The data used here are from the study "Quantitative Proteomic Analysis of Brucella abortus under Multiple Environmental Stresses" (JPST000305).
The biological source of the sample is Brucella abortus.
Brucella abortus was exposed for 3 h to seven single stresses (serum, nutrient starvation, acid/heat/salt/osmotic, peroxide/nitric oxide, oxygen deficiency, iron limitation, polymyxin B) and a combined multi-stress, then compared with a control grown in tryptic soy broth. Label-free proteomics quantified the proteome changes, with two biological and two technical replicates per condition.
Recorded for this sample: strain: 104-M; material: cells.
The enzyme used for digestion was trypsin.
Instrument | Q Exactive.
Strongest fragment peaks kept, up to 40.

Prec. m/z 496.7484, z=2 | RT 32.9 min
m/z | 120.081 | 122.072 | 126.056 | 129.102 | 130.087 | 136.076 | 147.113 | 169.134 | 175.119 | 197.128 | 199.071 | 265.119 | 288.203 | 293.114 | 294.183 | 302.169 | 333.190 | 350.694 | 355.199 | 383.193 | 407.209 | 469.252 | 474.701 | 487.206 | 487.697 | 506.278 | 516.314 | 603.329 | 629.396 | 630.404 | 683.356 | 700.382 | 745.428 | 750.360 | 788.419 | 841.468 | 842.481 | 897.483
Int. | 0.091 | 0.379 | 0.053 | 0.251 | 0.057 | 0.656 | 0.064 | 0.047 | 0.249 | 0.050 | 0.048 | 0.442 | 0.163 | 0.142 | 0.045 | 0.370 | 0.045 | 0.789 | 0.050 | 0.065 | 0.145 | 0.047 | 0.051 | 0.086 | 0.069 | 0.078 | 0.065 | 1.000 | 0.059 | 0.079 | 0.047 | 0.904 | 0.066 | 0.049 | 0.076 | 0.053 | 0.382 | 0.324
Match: YEPPVMTR - high, 99%
Precursor mass error: +2.6 ppm
Intensity explained: 65%
Bonds covered: 5 of 7
Organism: Brucella abortus
Measured neutral mass: 991.482 Da
Stretches of unproven order: Y1-E2, M6-T7
Explained peaks: [(175.119, "y(1)"), (407.209, "y(3)"), (506.278, "y(4)"), (603.329, "y(5)"), (302.169, "y(5)²⁺"), (700.382, "y(6)"), (350.694, "y(6)²⁺"), (293.114, "b(2)"), (683.356, "y(6)-NH3"), (265.119, "a(2)"), (169.134, "int. PV-CO"), (197.128, "int. PV"), (294.183, "int. PPV"), (136.076, "imm(Y)")]